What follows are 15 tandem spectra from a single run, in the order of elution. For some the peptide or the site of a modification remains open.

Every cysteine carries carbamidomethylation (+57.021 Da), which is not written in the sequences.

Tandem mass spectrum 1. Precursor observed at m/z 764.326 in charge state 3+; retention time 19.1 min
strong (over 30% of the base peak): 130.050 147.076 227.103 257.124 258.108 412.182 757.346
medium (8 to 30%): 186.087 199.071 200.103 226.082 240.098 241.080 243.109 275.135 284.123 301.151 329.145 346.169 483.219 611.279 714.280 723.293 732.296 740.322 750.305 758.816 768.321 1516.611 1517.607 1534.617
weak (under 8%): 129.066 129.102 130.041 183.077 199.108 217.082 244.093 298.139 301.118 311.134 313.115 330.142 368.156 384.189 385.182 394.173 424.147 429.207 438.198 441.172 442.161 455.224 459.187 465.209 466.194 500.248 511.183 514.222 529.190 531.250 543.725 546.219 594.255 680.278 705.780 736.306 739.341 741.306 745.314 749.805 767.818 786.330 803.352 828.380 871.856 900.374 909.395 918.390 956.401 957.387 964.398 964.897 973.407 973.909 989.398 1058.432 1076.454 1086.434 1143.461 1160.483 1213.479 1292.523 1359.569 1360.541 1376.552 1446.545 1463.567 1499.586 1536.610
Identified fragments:
147.076 y(1)
275.135 y(2)
346.169 y(3)
531.250 y(5)
757.346 y(7)
828.380 y(8)
243.109 b(2)
330.142 b(3)
459.187 b(4)
546.219 b(5)
1160.483 b(11)
1376.552 b(13)
1463.567 b(14)
732.296 b(14)^2+
1534.617 b(15)
767.818 b(15)^2+
973.407 b(19)^2+
129.066 y(1)-H2O
130.050 y(1)-NH3
257.124 y(2)-H2O
258.108 y(2)-NH3
329.145 y(3)-NH3
514.222 y(5)-NH3
739.341 y(7)-H2O
740.322 y(7)-NH3
226.082 b(2)-NH3
313.115 b(3)-NH3
441.172 b(4)-H2O
442.161 b(4)-NH3
529.190 b(5)-NH3
714.280 b(7)-H2O
956.401 b(9)-H2O
957.387 b(9)-NH3
1086.434 b(10)-NH3
543.725 b(10)-NH3^2+
1143.461 b(11)-NH3
680.278 b(13)-NH3^2+
1446.545 b(14)-NH3
723.293 b(14)-H2O^2+
1516.611 b(15)-H2O
1517.607 b(15)-NH3
758.816 b(15)-H2O^2+
871.856 b(17)-H2O^2+
900.374 b(18)-H2O^2+
964.398 b(19)-H2O^2+
964.897 b(19)-NH3^2+
186.087 internal GQ
199.071 internal SE-H2O
199.108 internal PE-CO
200.103 internal QA
217.082 internal SE
227.103 internal PE
244.093 internal NE
284.123 internal PEG
298.139 internal APE
385.182 internal GQAQ
412.182 internal PEGQ
429.207 internal GEKN
483.219 internal PEGQA
611.279 internal PEGQAQ
973.909 b(19)^2+ isotope
Peptide call: QNSESGEKNEGSESAPEGQAQQ
Probability correct: 99%
Chemical formula: C88H139N29O43; Share of listed intensity explained: 77%; Bonds covered: 12 of 21

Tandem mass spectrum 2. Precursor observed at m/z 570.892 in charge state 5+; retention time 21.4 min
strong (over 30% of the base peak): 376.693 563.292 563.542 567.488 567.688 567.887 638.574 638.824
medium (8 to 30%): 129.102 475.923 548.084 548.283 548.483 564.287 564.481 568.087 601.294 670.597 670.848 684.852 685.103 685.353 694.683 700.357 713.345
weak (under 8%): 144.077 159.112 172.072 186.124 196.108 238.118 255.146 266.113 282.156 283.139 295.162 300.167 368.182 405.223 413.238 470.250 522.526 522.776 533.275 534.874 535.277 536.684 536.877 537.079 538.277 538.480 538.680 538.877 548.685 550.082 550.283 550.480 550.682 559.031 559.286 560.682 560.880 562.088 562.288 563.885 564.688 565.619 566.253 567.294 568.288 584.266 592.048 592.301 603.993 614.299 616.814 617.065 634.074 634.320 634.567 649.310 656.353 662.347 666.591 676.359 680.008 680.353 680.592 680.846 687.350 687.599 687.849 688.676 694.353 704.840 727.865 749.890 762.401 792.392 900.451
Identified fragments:
376.693 y(6)^2+
649.310 y(12)^2+
713.345 y(13)^2+
548.084 y(25)^5+
172.072 b(2)
300.167 b(3)
601.294 b(6)
475.923 b(13)^3+
603.993 b(17)^3+
700.357 b(20)^3+
368.182 y(6)-NH3^2+
282.156 b(3)-H2O
283.139 b(3)-NH3
584.266 b(6)-NH3
144.077 a(2)
567.294 parent-H2O^5+
567.488 parent-NH3^5+
548.283 y(25)^5+ isotope
548.483 y(25)^5+ 2nd isotope
548.685 y(25)^5+ 3rd isotope
567.688 parent-NH3^5+ isotope
567.887 parent-NH3^5+ 2nd isotope
568.087 parent-NH3^5+ 3rd isotope
Peptide call: NGKSVDGRQIRVDQAGKSSDNRSRGY
Probability correct: 90%
Chemical formula: C114H192N44O42; Share of listed intensity explained: 35%; Bonds covered: 8 of 25

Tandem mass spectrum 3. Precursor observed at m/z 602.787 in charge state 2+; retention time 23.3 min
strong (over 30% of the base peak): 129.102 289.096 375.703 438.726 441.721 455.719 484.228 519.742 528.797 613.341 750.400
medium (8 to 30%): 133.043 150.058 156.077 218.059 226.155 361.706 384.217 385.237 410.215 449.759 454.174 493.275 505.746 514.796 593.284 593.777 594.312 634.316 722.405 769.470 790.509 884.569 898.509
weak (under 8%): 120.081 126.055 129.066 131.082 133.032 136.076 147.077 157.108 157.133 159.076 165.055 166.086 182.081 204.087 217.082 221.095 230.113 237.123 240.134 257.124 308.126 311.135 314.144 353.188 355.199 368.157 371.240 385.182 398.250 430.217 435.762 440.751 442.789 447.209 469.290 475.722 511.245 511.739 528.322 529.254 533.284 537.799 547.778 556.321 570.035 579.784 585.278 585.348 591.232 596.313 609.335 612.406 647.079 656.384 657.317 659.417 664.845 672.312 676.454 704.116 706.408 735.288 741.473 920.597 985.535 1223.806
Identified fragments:
166.086 y(1)
237.123 y(2)
454.174 y(4)
591.232 y(5)
735.288 y(7)
398.250 b(4)
469.290 b(5)
556.321 b(6)
613.341 b(7)
750.400 b(8)
375.703 b(8)^2+
455.719 b(9)^2+
484.228 b(10)^2+
519.742 b(11)^2+
596.313 b(7)-NH3
447.209 b(9)-NH3^2+
528.322 a(6)
585.348 a(7)
722.405 a(8)
593.284 parent-H2O^2+
593.777 parent-NH3^2+
230.113 internal AAS
289.096 internal CGA
120.081 immonium F
133.043 immonium C(cam)
Peptide call: RVAAASGHCGAF with an M+1 precursor
Probability correct: 99%
Chemical formula: C50H78N18O15S; Share of listed intensity explained: 42%; Bonds covered: 8 of 11

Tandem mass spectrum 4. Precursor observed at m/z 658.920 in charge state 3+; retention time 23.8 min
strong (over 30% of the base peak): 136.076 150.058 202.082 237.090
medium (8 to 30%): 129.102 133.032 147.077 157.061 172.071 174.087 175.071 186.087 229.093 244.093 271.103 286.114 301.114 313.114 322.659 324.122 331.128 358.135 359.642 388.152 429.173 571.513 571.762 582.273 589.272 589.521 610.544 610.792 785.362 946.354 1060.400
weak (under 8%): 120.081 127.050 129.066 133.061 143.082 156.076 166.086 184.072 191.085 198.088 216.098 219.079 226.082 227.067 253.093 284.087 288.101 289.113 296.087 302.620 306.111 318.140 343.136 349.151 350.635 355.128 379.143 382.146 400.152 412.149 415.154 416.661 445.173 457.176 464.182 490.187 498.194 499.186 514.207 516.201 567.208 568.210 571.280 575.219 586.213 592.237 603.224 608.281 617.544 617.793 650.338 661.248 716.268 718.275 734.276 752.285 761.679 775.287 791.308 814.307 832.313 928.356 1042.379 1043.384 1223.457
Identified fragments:
150.058 y(1)
237.090 y(2)
324.122 y(3)
567.208 y(5)
752.285 y(7)
202.082 b(2)
289.113 b(3)
490.187 b(6)
661.248 b(9)
718.275 b(10)
775.287 b(11)
832.313 b(12)
946.354 b(14)
1060.400 b(15)
1223.457 b(16)
219.079 y(2)-H2O
306.111 y(3)-H2O
734.276 y(7)-H2O
184.072 b(2)-H2O
271.103 b(3)-H2O
358.135 b(4)-H2O
415.154 b(5)-H2O
586.213 b(8)-H2O
814.307 b(12)-H2O
928.356 b(14)-H2O
1042.379 b(15)-H2O
1043.384 b(15)-NH3
174.087 a(2)
147.077 internal SS-CO
157.061 internal SS-H2O
172.071 internal GN
175.071 internal SS
186.087 internal GQ
198.088 internal QS-H2O
216.098 internal QS
229.093 internal GGN
244.093 internal QD
286.114 internal GGGN
301.114 internal GQD
349.151 internal YGQ
429.173 internal GQDQ
136.076 immonium Y
Peptide call: NSSSGGGGGGGGGGNYGQDQSSM
Probability correct: 99%
Chemical formula: C73H111N27O36S; Share of listed intensity explained: 58%; Bonds covered: 14 of 22

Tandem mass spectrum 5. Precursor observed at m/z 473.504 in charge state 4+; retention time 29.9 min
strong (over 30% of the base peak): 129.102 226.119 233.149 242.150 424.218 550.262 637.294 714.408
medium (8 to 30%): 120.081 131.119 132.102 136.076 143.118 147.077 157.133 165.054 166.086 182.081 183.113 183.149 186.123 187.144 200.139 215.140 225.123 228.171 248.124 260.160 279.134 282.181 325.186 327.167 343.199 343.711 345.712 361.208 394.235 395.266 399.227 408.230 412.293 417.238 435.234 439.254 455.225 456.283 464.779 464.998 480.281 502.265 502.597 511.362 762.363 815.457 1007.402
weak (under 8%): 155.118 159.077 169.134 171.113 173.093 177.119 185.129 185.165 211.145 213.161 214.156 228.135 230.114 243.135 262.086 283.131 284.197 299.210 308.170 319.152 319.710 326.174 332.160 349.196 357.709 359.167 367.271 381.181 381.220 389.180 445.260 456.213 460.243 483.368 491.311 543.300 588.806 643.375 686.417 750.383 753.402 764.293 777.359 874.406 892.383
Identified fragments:
182.081 y(1)
279.134 y(2)
435.234 y(3)
550.262 y(4)
637.294 y(5)
319.152 y(5)^2+
200.139 b(2)
299.210 b(3)
412.293 b(4)
511.362 b(5)
491.311 b(9)^2+
777.359 y(7)-H2O
389.180 y(7)-H2O^2+
892.383 y(8)-H2O
1007.402 y(9)-H2O
183.113 b(2)-NH3
282.181 b(3)-NH3
395.266 b(4)-NH3
483.368 a(5)
284.197 internal AVI
359.167 internal SDR
136.076 immonium Y
Peptide call: KAVIVKNIDDGTSDRPY
Probability correct: 99%
Chemical formula: C82H135N23O28; Share of listed intensity explained: 22%; Bonds covered: 10 of 16

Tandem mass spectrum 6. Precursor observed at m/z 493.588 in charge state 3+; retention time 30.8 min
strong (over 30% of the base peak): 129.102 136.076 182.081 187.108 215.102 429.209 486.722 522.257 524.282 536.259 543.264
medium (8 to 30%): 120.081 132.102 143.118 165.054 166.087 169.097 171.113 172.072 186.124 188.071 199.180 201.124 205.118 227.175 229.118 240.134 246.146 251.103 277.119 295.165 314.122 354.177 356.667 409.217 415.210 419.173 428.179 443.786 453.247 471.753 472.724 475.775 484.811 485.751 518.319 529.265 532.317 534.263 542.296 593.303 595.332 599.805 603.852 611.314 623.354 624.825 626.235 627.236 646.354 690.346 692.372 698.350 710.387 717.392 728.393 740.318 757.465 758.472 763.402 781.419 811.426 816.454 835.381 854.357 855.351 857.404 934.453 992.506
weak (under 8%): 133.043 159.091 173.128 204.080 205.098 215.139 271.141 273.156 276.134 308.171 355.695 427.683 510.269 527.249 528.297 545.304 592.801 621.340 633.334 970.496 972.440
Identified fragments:
182.081 y(1)
295.165 y(2)
545.304 y(4)
273.156 y(4)^2+
453.247 y(8)^2+
992.506 y(9)
690.346 y(13)^2+
215.102 b(2)
934.453 b(10)
536.259 b(11)^2+
592.801 b(12)^2+
527.249 b(11)-H2O^2+
187.108 a(2)
136.076 immonium Y
Peptide call: VDSGKSTTTGHLIY
Probability correct: 99%
Chemical formula: C64H103N17O23; Share of listed intensity explained: 18%; Bonds covered: 8 of 13

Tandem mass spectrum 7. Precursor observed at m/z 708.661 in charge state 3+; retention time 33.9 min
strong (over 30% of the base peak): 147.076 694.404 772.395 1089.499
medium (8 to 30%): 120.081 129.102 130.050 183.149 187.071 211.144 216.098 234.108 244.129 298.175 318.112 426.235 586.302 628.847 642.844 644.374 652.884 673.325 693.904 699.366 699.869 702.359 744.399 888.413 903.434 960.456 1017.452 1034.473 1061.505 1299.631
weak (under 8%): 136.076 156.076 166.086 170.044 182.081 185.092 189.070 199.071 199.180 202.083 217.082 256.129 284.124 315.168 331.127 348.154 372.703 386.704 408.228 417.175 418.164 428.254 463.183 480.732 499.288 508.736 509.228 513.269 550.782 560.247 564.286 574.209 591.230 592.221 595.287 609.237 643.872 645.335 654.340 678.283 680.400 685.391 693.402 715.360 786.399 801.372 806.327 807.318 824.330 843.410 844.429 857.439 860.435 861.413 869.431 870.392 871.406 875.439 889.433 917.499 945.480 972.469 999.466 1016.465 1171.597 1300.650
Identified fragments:
147.076 y(1)
234.108 y(2)
348.154 y(3)
824.330 y(8)
1034.473 y(10)
560.247 b(5)
673.325 b(6)
772.395 b(7)
386.704 b(7)^2+
903.434 b(8)
960.456 b(9)
480.732 b(9)^2+
1089.499 b(10)
1299.631 b(12)
888.413 b(17)^2+
130.050 y(1)-NH3
216.098 y(2)-H2O
217.082 y(2)-NH3
331.127 y(3)-NH3
417.175 y(4)-H2O
591.230 y(6)-H2O
592.221 y(6)-NH3
806.327 y(8)-H2O
807.318 y(8)-NH3
1016.465 y(10)-H2O
1017.452 y(10)-NH3
202.083 a(2)
645.335 a(6)
744.399 a(7)
875.439 a(8)
1061.505 a(10)
183.149 internal PI-CO
187.071 internal GE
189.070 internal MG
211.144 internal PI
284.124 internal GEP
298.175 internal PIS
318.112 internal MGE
426.235 internal PISQ
513.269 internal PISQS
Peptide call: NDRSSIVMGEPISQSSSNSQ with an M+1 precursor
Probability correct: 99%
Chemical formula: C83H139N27O36S; Share of listed intensity explained: 54%; Bonds covered: 10 of 19

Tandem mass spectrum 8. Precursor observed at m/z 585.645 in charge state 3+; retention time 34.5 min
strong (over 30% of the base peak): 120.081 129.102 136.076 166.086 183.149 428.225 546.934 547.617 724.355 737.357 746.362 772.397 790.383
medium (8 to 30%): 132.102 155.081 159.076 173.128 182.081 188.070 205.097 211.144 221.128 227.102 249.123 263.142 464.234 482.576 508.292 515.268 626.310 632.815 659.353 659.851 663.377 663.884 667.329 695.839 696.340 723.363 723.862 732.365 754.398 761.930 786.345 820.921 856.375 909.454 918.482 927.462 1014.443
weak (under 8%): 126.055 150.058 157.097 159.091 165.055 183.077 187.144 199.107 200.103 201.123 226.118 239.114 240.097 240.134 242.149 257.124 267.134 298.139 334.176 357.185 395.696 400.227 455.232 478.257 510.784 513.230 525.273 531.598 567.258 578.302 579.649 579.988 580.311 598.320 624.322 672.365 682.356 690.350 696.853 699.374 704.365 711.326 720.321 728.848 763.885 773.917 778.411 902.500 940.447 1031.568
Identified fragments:
166.086 y(1)
578.302 y(4)
790.383 y(6)
395.696 y(6)^2+
918.482 y(7)
1031.568 y(8)
580.311 y(9)^2+
659.353 y(11)^2+
723.862 y(12)^2+
772.397 y(13)^2+
515.268 y(13)^3+
820.921 y(14)^2+
547.617 y(14)^3+
211.144 b(2)
723.363 b(7)
763.885 y(13)-NH3^2+
183.149 a(2)
298.139 internal PEA
513.230 internal PEASQ
626.310 internal PEASQL
120.081 immonium F
659.851 y(11)^2+ isotope
Peptide call: LPPEASQLKPDRQQF with an M+1 precursor
Probability correct: 99%
Chemical formula: C78H124N22O24; Share of listed intensity explained: 39%; Bonds covered: 10 of 14

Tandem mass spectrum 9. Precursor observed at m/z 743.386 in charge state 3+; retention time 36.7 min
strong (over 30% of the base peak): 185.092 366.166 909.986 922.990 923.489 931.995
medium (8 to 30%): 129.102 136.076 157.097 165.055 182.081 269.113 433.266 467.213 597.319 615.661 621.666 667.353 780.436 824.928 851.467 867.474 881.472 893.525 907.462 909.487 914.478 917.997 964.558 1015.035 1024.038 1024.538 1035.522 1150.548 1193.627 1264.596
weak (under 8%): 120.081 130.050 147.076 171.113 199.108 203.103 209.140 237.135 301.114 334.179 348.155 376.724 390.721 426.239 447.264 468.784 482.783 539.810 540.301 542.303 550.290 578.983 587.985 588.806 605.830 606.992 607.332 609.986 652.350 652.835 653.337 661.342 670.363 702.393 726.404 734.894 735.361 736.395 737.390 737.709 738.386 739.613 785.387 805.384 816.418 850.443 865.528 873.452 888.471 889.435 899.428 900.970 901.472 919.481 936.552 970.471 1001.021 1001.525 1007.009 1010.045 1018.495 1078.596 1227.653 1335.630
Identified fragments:
182.081 y(1)
269.113 y(2)
366.166 y(3)
467.213 y(4)
736.395 y(6)
850.443 y(7)
907.462 y(8)
1035.522 y(9)
1150.548 y(10)
1264.596 y(11)
1335.630 y(12)
667.353 b(6)
334.179 b(6)^2+
780.436 b(7)
390.721 b(7)^2+
893.525 b(8)
447.264 b(8)^2+
964.558 b(9)
482.783 b(9)^2+
1078.596 b(10)
1193.627 b(11)
597.319 b(11)^2+
661.342 b(12)^2+
824.928 b(15)^2+
881.472 b(16)^2+
931.995 b(17)^2+
1024.038 b(19)^2+
348.155 y(3)-H2O
1018.495 y(9)-NH3
588.806 b(11)-NH3^2+
652.835 b(12)-NH3^2+
816.418 b(15)-NH3^2+
922.990 b(17)-H2O^2+
923.489 b(17)-NH3^2+
1015.035 b(19)-H2O^2+
865.528 a(8)
737.709 parent-NH3^3+
157.097 internal PS-CO
171.113 internal TP-CO
185.092 internal PS
199.108 internal TP
301.114 internal AND
136.076 immonium Y
653.337 b(12)-NH3^2+ isotope
1024.538 b(19)^2+ isotope
Peptide call: KN(-17.03)GRVEIIANDQGNRITPSY
Probability correct: 70%

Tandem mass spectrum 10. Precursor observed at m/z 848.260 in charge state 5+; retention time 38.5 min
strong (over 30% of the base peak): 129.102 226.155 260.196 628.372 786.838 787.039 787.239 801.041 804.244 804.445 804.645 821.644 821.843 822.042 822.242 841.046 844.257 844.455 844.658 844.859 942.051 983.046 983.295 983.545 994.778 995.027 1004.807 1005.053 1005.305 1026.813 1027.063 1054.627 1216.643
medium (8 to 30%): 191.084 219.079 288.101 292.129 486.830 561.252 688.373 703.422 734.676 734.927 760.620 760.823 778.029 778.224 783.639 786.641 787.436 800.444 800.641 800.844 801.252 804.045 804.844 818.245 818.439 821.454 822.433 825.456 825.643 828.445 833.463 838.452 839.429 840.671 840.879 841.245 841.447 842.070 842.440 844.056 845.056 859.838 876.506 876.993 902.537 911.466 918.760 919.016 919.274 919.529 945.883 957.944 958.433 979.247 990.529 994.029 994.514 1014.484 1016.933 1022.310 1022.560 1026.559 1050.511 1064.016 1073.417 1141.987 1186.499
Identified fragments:
260.196 y(2)
486.830 y(8)^2+
942.051 y(16)^2+
628.372 y(16)^3+
1054.627 y(18)^2+
703.422 y(18)^3+
859.838 y(22)^3+
902.537 y(23)^3+
979.247 y(25)^3+
1016.933 y(26)^3+
786.641 y(33)^5+
804.045 y(34)^5+
821.454 y(35)^5+
219.079 b(2)
1073.417 b(9)
1186.499 b(10)
957.944 b(16)^2+
1014.484 b(17)^2+
1064.016 b(18)^2+
288.101 b(3)-H2O
191.084 a(2)
844.056 parent-H2O^5+
844.257 parent-NH3^5+
786.838 y(33)^5+ isotope
787.039 y(33)^5+ 2nd isotope
787.239 y(33)^5+ 3rd isotope
804.244 y(34)^5+ isotope
804.445 y(34)^5+ 2nd isotope
804.645 y(34)^5+ 3rd isotope
844.455 parent-NH3^5+ isotope
844.658 parent-NH3^5+ 2nd isotope
844.859 parent-NH3^5+ 3rd isotope
Peptide call: MSSPCHIEMILTEKEQIVPKPEEEVAQKKKISQKKL with an M+3 precursor
Probability correct: 90%
Chemical formula: C185H317N49O57S3; Share of listed intensity explained: 41%; Bonds covered: 14 of 35

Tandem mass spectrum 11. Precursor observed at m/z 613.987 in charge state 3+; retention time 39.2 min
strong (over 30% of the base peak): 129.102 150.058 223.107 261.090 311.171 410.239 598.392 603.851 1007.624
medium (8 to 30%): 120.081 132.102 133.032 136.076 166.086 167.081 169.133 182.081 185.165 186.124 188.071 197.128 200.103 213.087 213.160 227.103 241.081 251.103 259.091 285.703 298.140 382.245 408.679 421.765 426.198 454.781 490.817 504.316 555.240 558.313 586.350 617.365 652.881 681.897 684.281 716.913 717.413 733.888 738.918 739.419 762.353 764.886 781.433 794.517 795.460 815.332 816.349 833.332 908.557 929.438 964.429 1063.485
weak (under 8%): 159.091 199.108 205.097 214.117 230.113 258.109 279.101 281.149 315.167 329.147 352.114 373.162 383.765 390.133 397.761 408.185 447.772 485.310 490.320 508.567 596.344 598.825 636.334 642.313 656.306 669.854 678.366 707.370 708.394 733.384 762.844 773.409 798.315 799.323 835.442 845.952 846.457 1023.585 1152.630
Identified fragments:
150.058 y(1)
279.101 y(2)
833.332 y(7)
129.102 b(2)^2+
485.310 b(4)
598.392 b(5)
794.517 b(7)
397.761 b(7)^2+
908.557 b(8)
454.781 b(8)^2+
1007.624 b(9)
504.316 b(9)^2+
617.365 b(11)^2+
652.881 b(12)^2+
716.913 b(13)^2+
781.433 b(14)^2+
845.952 b(15)^2+
261.090 y(2)-H2O
390.133 y(3)-H2O
815.332 y(7)-H2O
708.394 b(13)-NH3^2+
298.140 internal PEA
311.171 internal PVN
329.147 internal EAQ
410.239 internal PVNV
426.198 internal PEAQ
555.240 internal PEAQE
636.334 internal PVNVPE
684.281 internal PEAQEE
717.413 b(13)^2+ isotope
846.457 b(15)^2+ isotope
Peptide call: KKEVIPVNVPEAQEEM
Probability correct: 99%
Chemical formula: C80H134N20O27S; Share of listed intensity explained: 43%; Bonds covered: 11 of 15

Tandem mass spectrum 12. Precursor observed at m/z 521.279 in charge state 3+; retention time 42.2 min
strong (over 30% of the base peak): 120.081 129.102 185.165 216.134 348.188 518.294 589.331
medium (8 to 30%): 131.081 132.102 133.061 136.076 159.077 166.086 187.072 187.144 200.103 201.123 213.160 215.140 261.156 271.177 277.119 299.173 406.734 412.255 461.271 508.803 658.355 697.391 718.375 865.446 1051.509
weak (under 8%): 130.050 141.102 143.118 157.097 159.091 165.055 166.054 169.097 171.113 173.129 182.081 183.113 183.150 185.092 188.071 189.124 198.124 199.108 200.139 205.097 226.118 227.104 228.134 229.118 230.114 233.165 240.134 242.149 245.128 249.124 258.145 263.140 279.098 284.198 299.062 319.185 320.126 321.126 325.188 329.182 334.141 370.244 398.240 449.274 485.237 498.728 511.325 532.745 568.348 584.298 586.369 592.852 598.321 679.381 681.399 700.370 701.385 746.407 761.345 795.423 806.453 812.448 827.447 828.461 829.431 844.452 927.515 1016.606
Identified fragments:
133.061 y(1)
261.156 y(2)
131.081 y(2)^2+
348.188 y(3)
461.271 y(4)
518.294 y(5)
589.331 y(6)
718.375 y(7)
865.446 y(8)
1051.509 y(10)
213.160 b(2)
284.198 b(3)
412.255 b(5)
511.325 b(6)
568.348 b(7)
697.391 b(8)
844.452 b(9)
166.086 y(3)-NH3^2+
700.370 y(7)-H2O
679.381 b(8)-H2O
185.165 a(2)
129.102 internal GV-CO
143.118 internal VA-CO
157.097 internal GV
159.077 internal GE-CO
171.113 internal VA
173.129 internal IS-CO
183.113 internal IS-H2O
187.072 internal GE
198.124 internal SK-H2O
200.103 internal AAG
201.123 internal IS
216.134 internal SK
228.134 internal AGV
240.134 internal GIS-H2O
242.149 internal VAA
249.124 internal EF-CO
258.145 internal GIS
277.119 internal EF
299.173 internal VAAG
329.182 internal AGIS
334.141 internal GEF
120.081 immonium F
Peptide call: IVAAGVGEFEAGISKN
Probability correct: 99%
Chemical formula: C69H112N18O23; Share of listed intensity explained: 68%; Bonds covered: 13 of 15

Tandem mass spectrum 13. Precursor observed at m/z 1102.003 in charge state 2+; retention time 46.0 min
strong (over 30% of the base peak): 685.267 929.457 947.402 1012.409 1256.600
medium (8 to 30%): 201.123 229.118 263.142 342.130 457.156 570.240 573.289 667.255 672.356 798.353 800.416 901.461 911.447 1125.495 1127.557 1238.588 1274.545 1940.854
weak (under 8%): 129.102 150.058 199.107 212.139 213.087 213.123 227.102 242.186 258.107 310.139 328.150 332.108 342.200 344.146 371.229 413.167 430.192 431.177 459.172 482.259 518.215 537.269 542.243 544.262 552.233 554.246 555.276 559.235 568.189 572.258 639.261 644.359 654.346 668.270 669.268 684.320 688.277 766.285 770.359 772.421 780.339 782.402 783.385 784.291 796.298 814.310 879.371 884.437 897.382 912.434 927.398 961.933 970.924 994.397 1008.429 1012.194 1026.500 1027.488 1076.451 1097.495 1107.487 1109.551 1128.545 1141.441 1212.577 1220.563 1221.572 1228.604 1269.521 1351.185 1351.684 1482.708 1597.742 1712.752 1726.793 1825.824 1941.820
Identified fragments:
150.058 y(1)
263.142 y(2)
947.402 y(8)
1076.451 y(9)
1274.545 y(11)
242.186 b(2)
371.229 b(3)
573.289 b(5)
672.356 b(6)
800.416 b(7)
929.457 b(8)
1026.500 b(9)
1127.557 b(10)
1256.600 b(11)
1482.708 b(13)
1712.752 b(15)
1825.824 b(16)
1940.854 b(17)
970.924 b(17)^2+
1027.488 b(18)^2+
555.276 b(5)-H2O
654.346 b(6)-H2O
782.402 b(7)-H2O
783.385 b(7)-NH3
911.447 b(8)-H2O
912.434 b(8)-NH3
1109.551 b(10)-H2O
1238.588 b(11)-H2O
961.933 b(17)-H2O^2+
644.359 a(6)
772.421 a(7)
901.461 a(8)
1228.604 a(11)
199.107 internal PT
201.123 internal DL-CO
227.102 internal EP
229.118 internal DL
258.107 internal QE
310.139 internal EPT-H2O
328.150 internal EPT
332.108 internal ESD
342.130 internal PED
342.200 internal LDI
344.146 internal DDL
430.192 internal SDVQ
431.177 internal ESDV
457.156 internal PEDD
459.172 internal DDLD
554.246 internal PTEPE
570.240 internal PEDDL
669.268 internal PTEPED
685.267 internal PEDDLD
Peptide call: KIESDVQEPTEPEDDLDIM
Probability correct: 99%
Chemical formula: C92H147N21O39S; Share of listed intensity explained: 74%; Bonds covered: 14 of 18

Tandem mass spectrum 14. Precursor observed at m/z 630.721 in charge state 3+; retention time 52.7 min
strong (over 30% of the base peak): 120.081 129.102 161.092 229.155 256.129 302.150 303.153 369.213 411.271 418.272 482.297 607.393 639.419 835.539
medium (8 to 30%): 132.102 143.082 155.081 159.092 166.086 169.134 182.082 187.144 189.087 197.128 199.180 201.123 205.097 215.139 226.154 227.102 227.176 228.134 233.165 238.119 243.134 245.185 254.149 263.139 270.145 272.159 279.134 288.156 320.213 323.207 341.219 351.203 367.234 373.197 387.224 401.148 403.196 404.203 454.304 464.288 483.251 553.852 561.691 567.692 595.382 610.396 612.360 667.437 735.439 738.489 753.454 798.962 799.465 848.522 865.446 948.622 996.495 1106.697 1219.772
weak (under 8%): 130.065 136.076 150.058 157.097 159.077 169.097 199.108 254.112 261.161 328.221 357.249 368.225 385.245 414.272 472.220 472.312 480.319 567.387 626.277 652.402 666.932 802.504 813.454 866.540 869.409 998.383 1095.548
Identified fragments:
132.102 y(1)
229.155 y(2)
357.249 y(3)
414.272 y(4)
639.419 y(6)
320.213 y(6)^2+
738.489 y(7)
835.539 y(8)
418.272 y(8)^2+
948.622 y(9)
1106.697 y(11)
553.852 y(11)^2+
1219.772 y(12)
610.396 y(12)^2+
666.932 y(13)^2+
802.504 y(16)^2+
567.692 y(17)^3+
189.087 b(2)
161.092 a(2)
238.119 internal TPG-H2O
254.149 internal GTI-H2O
256.129 internal TPG
272.159 internal GTI
328.221 internal TII
369.213 internal PGTI
385.245 internal GTII
411.271 internal PKGK
482.297 internal PGTII
595.382 internal PGTIIL
607.393 internal PVPKGK
667.437 y(13)^2+ isotope
Peptide call: STPGTIILGTIPVPKGKPL with an M+1 precursor
Probability correct: 99%
Chemical formula: C88H153N21O24; Share of listed intensity explained: 44%; Bonds covered: 13 of 18

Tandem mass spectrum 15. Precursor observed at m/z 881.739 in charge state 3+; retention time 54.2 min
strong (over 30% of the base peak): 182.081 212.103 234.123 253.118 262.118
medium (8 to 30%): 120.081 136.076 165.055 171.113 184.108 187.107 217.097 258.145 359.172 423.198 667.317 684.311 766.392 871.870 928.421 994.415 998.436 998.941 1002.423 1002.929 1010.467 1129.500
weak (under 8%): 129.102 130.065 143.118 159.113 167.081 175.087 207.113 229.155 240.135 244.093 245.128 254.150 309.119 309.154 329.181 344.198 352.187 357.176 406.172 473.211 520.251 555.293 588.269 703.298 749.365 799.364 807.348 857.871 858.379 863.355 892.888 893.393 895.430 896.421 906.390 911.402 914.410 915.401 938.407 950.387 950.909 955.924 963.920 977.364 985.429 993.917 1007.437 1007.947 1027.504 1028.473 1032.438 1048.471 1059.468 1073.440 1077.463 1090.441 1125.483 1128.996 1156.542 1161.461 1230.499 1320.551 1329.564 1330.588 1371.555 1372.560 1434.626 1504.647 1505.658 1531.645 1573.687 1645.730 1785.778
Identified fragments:
182.081 y(1)
253.118 y(2)
352.187 y(3)
857.871 y(15)^2+
262.118 b(2)
359.172 b(3)
473.211 b(4)
684.311 b(6)
1027.504 b(9)
1156.542 b(10)
911.402 b(8)-NH3
1010.467 b(9)-NH3
234.123 a(2)
143.118 internal VA-CO
159.113 internal SV-CO
171.113 internal VA
184.108 internal PN-CO
187.107 internal SV
212.103 internal PN
240.135 internal ASV-H2O
244.093 internal NE
245.128 internal FP
258.145 internal ASV
309.154 internal PNP
329.181 internal ASVA
344.198 internal PFV
357.176 internal NEI
423.198 internal PNPN
520.251 internal PNPNP
555.293 internal PNPFV
588.269 internal PFVED
667.317 internal PNPNPF
703.298 internal PFVEDD
120.081 immonium F
136.076 immonium Y
858.379 y(15)^2+ isotope
Peptide call: NFPNPNPFVEDDM(+15.99)DKNEIASVAY with an M+1 precursor
Probability correct: 85%
Chemical formula: C116H168N28O41S; Share of listed intensity explained: 59%; Bonds covered: 10 of 22

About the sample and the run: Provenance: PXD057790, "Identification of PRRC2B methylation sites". The biological material was derived from Homo sapiens. The sample: strain: HEK 293T; extract: chymotrypsin digest. The peptides result from digestion with chymotrypsin. Acquisition details: instrument Q Exactive, fragmentation HCD.